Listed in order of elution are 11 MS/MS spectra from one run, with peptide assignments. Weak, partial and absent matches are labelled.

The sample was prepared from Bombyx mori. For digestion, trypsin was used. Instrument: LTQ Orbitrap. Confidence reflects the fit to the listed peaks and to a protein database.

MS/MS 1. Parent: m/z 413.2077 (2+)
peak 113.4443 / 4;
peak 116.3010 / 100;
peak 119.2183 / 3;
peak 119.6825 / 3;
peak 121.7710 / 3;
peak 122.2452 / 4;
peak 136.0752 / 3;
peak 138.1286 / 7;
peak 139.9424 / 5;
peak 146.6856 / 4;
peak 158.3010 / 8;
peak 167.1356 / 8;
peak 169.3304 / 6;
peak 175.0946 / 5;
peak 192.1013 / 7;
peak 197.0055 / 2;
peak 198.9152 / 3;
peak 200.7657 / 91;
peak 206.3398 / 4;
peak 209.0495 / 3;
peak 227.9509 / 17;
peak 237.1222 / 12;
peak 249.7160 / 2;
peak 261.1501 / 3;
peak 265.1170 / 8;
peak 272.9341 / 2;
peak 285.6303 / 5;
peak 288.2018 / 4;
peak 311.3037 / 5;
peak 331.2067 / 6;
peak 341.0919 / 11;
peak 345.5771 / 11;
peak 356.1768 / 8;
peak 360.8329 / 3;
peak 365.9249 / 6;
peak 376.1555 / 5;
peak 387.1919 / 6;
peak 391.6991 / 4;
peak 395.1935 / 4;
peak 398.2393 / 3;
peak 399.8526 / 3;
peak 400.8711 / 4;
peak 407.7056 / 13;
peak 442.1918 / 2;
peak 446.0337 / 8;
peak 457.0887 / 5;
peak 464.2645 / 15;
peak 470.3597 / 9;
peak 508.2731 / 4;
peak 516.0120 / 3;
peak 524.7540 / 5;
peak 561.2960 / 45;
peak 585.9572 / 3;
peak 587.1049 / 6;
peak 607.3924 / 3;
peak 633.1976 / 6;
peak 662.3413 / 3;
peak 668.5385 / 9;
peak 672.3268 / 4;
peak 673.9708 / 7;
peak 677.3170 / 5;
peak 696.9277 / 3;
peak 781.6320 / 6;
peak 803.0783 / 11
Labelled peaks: none made
Match: unassigned
Neutral mass: 824.401 Da

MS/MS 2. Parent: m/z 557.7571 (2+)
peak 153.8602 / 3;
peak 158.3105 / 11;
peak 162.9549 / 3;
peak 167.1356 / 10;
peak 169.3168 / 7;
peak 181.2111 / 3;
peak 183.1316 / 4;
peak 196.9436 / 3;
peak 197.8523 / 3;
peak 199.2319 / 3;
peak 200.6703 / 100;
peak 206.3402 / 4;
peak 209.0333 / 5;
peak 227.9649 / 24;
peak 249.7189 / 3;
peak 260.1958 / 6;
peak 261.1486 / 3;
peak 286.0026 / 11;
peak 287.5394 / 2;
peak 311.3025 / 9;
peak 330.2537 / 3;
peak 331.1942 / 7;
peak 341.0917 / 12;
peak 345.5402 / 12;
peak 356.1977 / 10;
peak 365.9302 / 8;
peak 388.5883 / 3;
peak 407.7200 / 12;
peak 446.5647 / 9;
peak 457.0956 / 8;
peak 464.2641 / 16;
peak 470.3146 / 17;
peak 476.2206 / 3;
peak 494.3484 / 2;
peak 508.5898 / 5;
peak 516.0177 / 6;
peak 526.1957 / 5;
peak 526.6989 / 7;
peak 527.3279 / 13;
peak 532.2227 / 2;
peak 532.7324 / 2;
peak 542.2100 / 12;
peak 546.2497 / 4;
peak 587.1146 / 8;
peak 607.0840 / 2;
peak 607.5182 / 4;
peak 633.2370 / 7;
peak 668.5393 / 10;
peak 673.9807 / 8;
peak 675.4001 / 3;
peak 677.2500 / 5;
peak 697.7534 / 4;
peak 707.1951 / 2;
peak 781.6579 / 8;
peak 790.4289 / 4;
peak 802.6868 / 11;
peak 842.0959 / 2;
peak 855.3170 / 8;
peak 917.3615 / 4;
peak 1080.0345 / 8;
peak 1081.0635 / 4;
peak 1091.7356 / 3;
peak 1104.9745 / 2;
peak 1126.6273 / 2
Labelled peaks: 260.1958 y2+ | 675.4001 y6+ | 790.4289 y7+ | 476.2206 y8++ | 855.3170 b7+
Match: YC[+58.0055]DKSAQ[+0.9840]LK, about even
Neutral mass: 1113.500 Da

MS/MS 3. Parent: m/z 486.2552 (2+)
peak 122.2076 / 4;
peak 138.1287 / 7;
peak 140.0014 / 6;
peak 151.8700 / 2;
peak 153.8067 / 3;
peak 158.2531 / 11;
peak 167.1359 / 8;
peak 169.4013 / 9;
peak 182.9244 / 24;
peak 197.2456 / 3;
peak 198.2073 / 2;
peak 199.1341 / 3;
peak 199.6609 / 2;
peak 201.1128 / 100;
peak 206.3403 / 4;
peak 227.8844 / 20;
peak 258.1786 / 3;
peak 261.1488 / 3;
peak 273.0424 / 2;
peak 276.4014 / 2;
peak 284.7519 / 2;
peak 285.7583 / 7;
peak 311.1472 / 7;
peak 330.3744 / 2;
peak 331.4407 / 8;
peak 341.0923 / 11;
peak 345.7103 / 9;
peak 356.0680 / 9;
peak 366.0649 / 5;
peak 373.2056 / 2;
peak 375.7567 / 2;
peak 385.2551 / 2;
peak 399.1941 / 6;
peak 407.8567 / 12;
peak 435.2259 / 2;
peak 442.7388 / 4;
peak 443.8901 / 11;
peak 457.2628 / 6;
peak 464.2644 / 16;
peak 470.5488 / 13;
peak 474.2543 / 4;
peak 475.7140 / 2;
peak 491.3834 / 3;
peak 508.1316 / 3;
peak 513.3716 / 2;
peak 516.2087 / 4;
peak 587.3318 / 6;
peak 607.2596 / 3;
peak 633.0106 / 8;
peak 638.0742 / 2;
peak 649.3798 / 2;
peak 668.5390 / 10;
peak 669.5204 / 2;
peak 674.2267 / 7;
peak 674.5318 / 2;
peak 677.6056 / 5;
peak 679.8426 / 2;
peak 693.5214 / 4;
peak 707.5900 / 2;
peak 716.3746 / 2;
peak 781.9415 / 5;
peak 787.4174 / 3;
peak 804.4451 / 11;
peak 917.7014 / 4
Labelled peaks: 373.2056 y3+ | 474.2543 y4+ | 587.3318 y5+ | 716.3746 y6+ | 787.4174 y7+ | 442.7388 y8++
Match: SPAEITPQ[Deamidated]K, more likely than not
Neutral mass: 970.496 Da

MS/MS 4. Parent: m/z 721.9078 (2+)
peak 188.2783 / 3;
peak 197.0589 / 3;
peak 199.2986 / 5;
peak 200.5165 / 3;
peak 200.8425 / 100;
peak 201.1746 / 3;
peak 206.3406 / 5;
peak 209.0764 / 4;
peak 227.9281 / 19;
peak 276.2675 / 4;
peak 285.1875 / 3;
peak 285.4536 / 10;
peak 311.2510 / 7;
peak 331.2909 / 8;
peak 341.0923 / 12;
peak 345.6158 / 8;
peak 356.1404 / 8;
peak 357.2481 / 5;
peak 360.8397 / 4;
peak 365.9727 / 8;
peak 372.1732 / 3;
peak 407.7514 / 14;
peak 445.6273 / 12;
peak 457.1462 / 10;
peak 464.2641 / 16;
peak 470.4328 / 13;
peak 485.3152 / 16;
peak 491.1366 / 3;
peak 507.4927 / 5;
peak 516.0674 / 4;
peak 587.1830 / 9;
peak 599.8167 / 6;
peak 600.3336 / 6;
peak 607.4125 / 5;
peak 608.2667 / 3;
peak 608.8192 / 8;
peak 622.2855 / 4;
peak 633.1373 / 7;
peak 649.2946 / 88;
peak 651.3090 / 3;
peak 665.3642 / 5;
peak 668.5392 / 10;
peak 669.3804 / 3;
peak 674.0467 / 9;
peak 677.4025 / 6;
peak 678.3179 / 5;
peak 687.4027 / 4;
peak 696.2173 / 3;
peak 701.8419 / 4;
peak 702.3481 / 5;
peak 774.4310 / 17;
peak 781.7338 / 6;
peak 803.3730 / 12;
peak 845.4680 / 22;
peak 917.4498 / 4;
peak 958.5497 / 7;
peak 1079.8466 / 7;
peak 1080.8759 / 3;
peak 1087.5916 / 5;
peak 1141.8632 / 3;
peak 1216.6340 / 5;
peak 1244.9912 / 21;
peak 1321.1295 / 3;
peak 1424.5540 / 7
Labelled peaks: 357.2481 y3+ | 687.4027 y6+ | 774.4310 y7+ | 845.4680 y8+ | 958.5497 y9+ | 1087.5916 y10+ | 1216.6340 y11+ | 608.8192 y11++ | 665.3642 y12++ | 669.3804 b6+ | 599.8167 y11-H2O++
Match: LLQ[Deamidated]ELASSDKPLK, highly likely
PTMs: deamidation on Q3
Chemical formula: C64H111N15O22
Theoretical neutral mass: 1441.8028 Da
Precursor mass error: -1.2 ppm
Intensity explained: 14%
Cleavages seen: 8 of 12
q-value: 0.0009
Neutral mass: 1441.801 Da

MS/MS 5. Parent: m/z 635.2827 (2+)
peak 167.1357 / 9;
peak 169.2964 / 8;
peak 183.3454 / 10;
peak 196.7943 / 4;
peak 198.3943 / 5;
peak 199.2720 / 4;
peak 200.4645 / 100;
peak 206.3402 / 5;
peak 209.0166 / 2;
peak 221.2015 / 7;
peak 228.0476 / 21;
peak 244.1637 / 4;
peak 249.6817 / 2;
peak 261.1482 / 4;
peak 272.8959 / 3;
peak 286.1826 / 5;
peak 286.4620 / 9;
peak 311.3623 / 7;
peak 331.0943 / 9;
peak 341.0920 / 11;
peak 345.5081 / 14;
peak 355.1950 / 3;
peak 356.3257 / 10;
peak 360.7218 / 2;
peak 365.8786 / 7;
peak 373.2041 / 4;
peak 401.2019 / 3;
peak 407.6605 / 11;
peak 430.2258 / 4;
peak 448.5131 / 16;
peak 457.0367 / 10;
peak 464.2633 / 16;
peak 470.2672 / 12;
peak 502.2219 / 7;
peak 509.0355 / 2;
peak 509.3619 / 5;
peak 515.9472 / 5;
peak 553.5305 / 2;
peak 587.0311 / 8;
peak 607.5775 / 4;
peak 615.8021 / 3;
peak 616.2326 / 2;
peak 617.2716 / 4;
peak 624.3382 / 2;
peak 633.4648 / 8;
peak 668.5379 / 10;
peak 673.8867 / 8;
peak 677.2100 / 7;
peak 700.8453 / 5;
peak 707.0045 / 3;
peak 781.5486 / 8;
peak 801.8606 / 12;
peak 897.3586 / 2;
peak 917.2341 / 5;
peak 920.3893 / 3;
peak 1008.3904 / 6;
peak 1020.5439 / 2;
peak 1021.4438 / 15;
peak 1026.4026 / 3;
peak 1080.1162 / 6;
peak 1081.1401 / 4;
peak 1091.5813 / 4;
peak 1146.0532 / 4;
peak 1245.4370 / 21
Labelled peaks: 244.1637 y2+ | 373.2041 y3+ | 430.2258 y4+ | 920.3893 y8+ | 1021.4438 y9+ | 897.3586 b8+ | 1026.4026 b9+ | 355.1950 y3-H2O+ | 502.2219 y9-H2O++ | 1008.3904 b9-H2O+
Match: TFTC[+58.0055]ESIGEPK, about even
Neutral mass: 1268.551 Da

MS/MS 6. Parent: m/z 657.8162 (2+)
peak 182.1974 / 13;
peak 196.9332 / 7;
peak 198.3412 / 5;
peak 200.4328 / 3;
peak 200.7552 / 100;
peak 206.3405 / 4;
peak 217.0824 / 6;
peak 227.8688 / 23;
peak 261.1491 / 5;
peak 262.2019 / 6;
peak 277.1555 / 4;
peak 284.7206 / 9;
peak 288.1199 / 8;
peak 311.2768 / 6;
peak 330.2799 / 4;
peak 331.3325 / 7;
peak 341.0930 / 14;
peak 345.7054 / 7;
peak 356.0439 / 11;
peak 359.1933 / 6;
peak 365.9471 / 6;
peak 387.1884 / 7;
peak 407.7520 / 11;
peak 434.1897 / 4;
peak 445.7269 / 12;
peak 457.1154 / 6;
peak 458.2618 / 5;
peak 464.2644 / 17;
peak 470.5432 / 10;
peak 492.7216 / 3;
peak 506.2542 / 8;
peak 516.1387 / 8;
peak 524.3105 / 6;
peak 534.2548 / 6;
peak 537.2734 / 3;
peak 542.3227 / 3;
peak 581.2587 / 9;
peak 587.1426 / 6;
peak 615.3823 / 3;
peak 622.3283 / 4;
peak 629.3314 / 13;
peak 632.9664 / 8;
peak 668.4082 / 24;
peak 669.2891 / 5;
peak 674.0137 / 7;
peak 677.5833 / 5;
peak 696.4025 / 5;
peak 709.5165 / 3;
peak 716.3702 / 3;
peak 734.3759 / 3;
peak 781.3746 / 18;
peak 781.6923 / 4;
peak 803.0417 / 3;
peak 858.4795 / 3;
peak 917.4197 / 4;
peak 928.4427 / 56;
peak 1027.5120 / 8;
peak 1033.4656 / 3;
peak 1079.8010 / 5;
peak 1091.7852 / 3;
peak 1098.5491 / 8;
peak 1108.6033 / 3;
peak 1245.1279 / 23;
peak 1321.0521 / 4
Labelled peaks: 434.1897 y4+ | 581.2587 y5+ | 781.3746 y7+ | 928.4427 y8+ | 1027.5120 y9+ | 1098.5491 y10+ | 217.0824 b2+ | 288.1199 b3+ | 387.1884 b4+ | 534.2548 b5+ | 734.3759 b7+ | 629.3314 b6-H2O+ | 716.3702 b7-H2O+ | 359.1933 a4+
Match: TDAVFLSFGDDK, almost certain
PTMs: none
Chemical formula: C59H87N13O21
Theoretical neutral mass: 1313.6139 Da
Precursor mass error: +3.0 ppm
Intensity explained: 26%
Cleavages seen: 6 of 11
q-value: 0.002
Neutral mass: 1313.618 Da
Termini: one end was not made by the enzyme

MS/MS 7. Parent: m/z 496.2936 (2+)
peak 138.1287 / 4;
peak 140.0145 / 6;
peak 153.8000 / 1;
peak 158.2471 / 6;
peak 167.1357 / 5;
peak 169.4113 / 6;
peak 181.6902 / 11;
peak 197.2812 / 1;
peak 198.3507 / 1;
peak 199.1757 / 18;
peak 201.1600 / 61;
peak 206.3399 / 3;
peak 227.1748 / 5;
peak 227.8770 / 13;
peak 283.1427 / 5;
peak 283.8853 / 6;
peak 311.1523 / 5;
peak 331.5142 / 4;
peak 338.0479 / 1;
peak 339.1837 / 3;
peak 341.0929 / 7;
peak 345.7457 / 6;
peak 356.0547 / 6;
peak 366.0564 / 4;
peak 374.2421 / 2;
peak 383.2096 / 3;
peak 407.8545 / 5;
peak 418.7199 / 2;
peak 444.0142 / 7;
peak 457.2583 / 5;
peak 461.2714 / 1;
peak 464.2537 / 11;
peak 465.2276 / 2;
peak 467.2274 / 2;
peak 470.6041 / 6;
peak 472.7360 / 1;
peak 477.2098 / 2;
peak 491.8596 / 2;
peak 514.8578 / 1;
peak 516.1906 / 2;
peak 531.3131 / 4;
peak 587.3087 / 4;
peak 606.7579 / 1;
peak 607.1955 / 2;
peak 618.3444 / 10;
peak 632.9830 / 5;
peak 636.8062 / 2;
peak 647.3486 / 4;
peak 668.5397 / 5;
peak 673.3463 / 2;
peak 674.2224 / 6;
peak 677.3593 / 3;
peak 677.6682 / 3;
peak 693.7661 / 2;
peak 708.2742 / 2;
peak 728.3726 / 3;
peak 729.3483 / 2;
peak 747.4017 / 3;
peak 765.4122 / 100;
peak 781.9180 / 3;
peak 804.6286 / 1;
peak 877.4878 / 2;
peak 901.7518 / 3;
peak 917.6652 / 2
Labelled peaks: none made
Match: unidentified
Neutral mass: 990.573 Da

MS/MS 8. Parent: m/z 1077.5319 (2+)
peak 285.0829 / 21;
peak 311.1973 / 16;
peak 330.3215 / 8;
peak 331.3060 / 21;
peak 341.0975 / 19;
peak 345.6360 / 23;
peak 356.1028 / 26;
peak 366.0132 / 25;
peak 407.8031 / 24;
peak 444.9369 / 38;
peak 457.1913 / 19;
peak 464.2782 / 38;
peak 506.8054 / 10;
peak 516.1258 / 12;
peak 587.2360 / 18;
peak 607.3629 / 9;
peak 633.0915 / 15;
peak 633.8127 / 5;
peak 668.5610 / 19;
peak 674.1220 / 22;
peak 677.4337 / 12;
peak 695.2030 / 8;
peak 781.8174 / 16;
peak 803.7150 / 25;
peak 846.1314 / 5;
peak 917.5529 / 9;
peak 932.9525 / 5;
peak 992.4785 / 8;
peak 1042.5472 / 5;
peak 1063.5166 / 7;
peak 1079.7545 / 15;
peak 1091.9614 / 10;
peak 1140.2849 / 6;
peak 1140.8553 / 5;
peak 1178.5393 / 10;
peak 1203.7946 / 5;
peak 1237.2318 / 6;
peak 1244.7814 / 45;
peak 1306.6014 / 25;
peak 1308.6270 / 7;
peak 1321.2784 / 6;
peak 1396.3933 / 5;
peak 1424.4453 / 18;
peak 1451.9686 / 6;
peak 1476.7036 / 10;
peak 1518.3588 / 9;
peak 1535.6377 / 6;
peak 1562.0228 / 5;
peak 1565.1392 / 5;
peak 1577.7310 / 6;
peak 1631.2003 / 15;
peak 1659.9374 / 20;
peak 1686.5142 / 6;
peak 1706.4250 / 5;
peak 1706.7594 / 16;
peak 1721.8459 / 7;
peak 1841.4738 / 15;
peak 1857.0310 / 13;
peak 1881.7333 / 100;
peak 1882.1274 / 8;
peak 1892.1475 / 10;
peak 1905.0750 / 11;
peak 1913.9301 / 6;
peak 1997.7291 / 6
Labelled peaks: 992.4785 y9+ | 1063.5166 y10+ | 1178.5393 y11+ | 1306.6014 y13+ | 1476.7036 y15+
Match: YVAGSVTGLGADAGLFVAN[Deamidated]HAY, more likely than not
Neutral mass: 2153.049 Da

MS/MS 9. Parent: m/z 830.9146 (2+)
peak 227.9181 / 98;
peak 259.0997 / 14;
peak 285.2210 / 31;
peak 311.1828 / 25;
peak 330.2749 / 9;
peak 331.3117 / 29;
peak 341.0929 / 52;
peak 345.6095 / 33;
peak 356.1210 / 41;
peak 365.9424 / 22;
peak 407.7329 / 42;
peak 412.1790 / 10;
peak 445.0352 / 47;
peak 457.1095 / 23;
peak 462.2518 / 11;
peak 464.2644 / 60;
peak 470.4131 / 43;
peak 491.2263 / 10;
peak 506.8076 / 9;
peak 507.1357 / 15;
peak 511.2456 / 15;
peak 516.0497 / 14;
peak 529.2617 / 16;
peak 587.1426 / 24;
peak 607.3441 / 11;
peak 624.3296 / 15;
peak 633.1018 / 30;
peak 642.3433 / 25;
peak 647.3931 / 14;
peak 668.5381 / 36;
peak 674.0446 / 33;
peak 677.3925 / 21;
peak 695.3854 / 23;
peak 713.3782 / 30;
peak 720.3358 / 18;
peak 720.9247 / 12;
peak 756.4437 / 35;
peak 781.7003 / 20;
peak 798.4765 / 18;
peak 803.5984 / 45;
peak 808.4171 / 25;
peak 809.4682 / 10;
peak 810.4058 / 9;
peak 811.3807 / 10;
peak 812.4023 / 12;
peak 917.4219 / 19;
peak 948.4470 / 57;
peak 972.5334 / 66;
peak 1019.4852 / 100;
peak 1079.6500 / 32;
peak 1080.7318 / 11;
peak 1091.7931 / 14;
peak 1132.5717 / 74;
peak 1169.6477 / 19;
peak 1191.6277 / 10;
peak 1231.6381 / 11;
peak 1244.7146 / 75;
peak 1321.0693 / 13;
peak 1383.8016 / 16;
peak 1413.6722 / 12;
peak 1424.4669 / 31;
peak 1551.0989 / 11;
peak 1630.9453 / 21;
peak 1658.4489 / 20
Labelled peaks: 462.2518 y4+ | 720.3358 y6+ | 948.4470 y8+ | 1019.4852 y9+ | 1132.5717 y10+ | 1231.6381 y11+ | 529.2617 b6+ | 642.3433 b7+ | 713.3782 b8+ | 1413.6722 b14+ | 412.1790 b5-H2O+ | 511.2456 b6-H2O+ | 624.3296 b7-H2O+
Match: SGGLDVLALN[Deamidated]EEDVTK, highly likely
PTMs: deamidation on N10
Chemical formula: C70H117N17O29
Theoretical neutral mass: 1659.8203 Da
Precursor mass error: -3.4 ppm
Intensity explained: 22%
Cleavages seen: 7 of 15
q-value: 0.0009
Neutral mass: 1659.815 Da

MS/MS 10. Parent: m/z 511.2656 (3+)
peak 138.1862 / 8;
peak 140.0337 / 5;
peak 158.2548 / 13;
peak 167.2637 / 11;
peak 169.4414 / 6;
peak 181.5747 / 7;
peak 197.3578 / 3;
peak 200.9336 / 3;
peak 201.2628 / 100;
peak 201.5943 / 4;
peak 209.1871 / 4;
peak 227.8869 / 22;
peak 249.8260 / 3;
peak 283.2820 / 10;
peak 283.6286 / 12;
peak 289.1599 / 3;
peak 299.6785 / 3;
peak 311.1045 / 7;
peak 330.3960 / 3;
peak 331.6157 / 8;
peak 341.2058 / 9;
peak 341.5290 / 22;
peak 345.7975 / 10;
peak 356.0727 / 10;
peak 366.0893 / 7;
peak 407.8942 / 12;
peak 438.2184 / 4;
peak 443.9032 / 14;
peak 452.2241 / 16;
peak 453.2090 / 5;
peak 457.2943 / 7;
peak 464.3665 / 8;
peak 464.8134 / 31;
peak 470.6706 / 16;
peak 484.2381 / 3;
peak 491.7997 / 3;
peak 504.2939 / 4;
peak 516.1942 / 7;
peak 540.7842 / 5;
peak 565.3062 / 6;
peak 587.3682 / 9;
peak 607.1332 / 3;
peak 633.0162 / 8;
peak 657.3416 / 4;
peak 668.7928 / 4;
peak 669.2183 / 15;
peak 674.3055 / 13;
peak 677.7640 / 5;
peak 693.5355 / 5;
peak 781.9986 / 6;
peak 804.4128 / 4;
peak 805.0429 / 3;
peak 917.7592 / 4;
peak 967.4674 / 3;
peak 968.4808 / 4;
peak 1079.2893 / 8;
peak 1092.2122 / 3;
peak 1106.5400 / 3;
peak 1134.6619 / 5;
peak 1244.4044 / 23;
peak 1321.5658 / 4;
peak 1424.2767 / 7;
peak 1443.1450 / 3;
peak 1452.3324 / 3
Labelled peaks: 289.1599 y2+ | 452.2241 y3+ | 565.3062 y4+ | 438.2184 y6++ | 657.3416 b6+ | 804.4128 b7+ | 967.4674 b8+
Match: LDSQ[Deamidated]VLFYIYNR, about even
Neutral mass: 1530.775 Da

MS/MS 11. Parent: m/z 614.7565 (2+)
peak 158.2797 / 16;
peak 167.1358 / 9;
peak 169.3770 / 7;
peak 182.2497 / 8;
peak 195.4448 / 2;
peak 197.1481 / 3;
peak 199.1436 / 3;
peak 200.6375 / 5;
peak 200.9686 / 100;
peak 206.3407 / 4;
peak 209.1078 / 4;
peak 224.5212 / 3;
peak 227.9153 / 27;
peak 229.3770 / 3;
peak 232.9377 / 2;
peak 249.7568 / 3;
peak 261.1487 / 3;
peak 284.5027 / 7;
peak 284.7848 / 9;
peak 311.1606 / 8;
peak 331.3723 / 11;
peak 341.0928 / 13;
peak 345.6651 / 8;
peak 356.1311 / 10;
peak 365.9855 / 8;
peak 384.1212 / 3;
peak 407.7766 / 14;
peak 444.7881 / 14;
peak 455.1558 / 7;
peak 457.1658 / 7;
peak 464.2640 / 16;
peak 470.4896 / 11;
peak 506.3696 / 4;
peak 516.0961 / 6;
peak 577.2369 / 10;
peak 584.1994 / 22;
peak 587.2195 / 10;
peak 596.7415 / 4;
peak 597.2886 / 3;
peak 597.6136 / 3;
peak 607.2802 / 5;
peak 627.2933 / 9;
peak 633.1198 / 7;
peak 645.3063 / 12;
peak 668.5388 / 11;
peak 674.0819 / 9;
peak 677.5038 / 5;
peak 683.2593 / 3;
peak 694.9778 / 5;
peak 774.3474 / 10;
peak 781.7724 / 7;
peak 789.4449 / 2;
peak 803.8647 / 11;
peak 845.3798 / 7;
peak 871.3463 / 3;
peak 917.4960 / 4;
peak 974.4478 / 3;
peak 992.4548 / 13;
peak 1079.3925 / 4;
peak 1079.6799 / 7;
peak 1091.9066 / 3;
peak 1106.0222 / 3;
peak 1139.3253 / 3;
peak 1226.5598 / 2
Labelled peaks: 384.1212 y3+ | 455.1558 y4+ | 584.1994 y5+ | 871.3463 y8+ | 645.3063 b6+ | 774.3474 b7+ | 845.3798 b8+ | 992.4548 b9+ | 627.2933 b6-H2O+ | 974.4478 b9-H2O+
Match: DLESTVEAFC[+58.0055]G, highly likely
Neutral mass: 1227.498 Da